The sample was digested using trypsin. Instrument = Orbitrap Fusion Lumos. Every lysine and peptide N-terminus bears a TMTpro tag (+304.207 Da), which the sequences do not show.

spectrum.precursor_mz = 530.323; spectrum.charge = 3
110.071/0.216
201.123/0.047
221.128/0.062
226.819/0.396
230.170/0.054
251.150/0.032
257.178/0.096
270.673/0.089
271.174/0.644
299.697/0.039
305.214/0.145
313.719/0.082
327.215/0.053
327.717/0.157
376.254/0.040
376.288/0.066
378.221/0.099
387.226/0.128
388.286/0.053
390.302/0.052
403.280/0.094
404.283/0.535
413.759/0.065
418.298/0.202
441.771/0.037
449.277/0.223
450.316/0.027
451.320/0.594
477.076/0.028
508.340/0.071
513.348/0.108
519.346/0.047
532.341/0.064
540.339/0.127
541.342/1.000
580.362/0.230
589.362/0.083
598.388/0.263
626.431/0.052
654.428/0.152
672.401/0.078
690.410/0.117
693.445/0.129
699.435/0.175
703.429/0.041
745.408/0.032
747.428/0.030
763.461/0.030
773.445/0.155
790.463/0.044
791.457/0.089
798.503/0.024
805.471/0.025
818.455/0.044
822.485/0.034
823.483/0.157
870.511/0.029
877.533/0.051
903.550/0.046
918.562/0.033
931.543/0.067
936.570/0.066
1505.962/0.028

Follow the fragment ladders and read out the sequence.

A neutral mass of 1587.947 Da follows from the precursor at m/z 530.323 with charge 3+.

In the y series, reading runs from the C-terminus and begins at water plus a proton (19.018):
y1 451.320: +432.302 = K(+304.21)
y2 598.388: +147.068 = F
y3 699.435: +101.047 = T
y4 798.503: +99.068 = V
Last y ion to whole peptide (MH+): 790.45 = a gap (residues unknown)

b ladder, read from the N-terminal end, beginning with a proton (1.007):
b1 418.298: +417.291 = L/I with the terminal +304.21
b2 532.341: +114.043 = N
b3 589.362: +57.021 = G
b4 690.410: +101.048 = T
b5 791.457: +101.047 = T

With a calculated mass of 1587.948 Da, INGTTVTFK is the matched peptide. The steps do not tell L from I, so the letters chosen there are not shown by the ladders.

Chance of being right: 99%
Identified fragments: [(299.697, "y2^2+"), (305.214, "cleaved tag"), (390.302, "a1"), (418.298, "b1"), (441.771, "y5-NH3^2+"), (451.320, "y1"), (532.341, "b2"), (589.362, "b3"), (598.388, "y2"), (672.401, "b4-H2O"), (690.410, "b4"), (699.435, "y3"), (763.461, "a5"), (773.445, "b5-H2O"), (791.457, "b5"), (798.503, "y4")]